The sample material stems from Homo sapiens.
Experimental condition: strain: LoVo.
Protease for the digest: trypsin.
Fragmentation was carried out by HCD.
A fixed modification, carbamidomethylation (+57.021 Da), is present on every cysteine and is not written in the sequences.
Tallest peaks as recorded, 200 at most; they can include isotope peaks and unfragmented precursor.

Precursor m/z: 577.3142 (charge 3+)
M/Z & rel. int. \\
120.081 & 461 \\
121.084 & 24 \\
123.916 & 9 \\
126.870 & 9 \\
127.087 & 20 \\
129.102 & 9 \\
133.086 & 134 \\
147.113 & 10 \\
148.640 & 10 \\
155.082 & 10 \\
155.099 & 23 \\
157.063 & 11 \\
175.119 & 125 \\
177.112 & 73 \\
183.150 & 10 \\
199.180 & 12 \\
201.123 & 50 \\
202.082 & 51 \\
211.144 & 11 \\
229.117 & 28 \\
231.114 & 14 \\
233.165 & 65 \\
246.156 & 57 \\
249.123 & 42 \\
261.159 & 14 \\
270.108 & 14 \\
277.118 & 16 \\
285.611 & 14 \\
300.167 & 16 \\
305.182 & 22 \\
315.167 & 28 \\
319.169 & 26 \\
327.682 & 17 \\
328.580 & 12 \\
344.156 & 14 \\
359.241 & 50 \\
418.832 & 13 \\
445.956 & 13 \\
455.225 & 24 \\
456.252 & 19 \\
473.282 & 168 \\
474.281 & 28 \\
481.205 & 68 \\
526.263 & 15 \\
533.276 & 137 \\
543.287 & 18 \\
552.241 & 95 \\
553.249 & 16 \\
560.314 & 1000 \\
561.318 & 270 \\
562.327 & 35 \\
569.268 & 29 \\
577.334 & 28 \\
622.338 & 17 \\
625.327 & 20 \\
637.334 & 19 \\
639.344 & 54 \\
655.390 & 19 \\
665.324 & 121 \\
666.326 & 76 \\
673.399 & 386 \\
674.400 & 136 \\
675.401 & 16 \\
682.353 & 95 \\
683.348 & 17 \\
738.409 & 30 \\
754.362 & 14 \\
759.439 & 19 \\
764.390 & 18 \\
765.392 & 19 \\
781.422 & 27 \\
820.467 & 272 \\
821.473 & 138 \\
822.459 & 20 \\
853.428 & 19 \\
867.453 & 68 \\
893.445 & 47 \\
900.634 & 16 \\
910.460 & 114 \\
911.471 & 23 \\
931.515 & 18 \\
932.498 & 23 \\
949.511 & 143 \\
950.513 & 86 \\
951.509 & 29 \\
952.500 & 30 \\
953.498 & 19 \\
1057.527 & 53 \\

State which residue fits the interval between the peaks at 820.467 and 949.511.
Difference 129.044, in line with glutamate (E) (residue mass 129.043).

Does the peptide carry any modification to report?
Yes, the peptide has carbamylation on the N-terminus.

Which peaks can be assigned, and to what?
175.119 y1 +R
246.156 y2 +A
359.241 y3 +L
473.282 y4 +N
560.314 y5 +S
673.399 y6 +L
820.467 y7 +F
949.511 y8 +E
569.268 b6
682.353 b7 +I
781.422 b8 +V
910.460 b9 +E
1057.527 b10 +F
456.252 y4-NH3
543.287 y5-NH3
655.390 y6-H2O
481.205 b5-NH3
552.241 b6-NH3
665.324 b7-NH3
764.390 b8-NH3
893.445 b9-NH3
201.123 int LS
202.082 int SN
229.117 int VE
233.165 int FL-CO
249.123 int EF-CO
261.159 int FL
270.108 int PDG
277.118 int EF
315.167 int LSN
120.081 imm F
121.084 imm F 13C
474.281 y4 13C
553.249 b6-NH3 13C
561.318 y5 13C
562.327 y5 13C2
666.326 b7-NH3 13C
674.400 y6 13C
675.401 y6 13C2
821.473 y7 13C
911.471 b9 13C
950.513 y8 13C
951.509 y8 13C2

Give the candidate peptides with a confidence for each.
[Carbamyl]-GPDGKAIVEFLSNLAR
Confidence in the match: secure, 98%

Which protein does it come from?
Chromatin assembly factor 1 subunit B (CHAF1B, Q13112), residues 49 to 64.

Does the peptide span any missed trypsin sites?
1 missed: after K5.

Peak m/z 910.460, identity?
m/z 910.460 represents b9, namely the first 9 residues (GPDGKAIVE), charge 1+.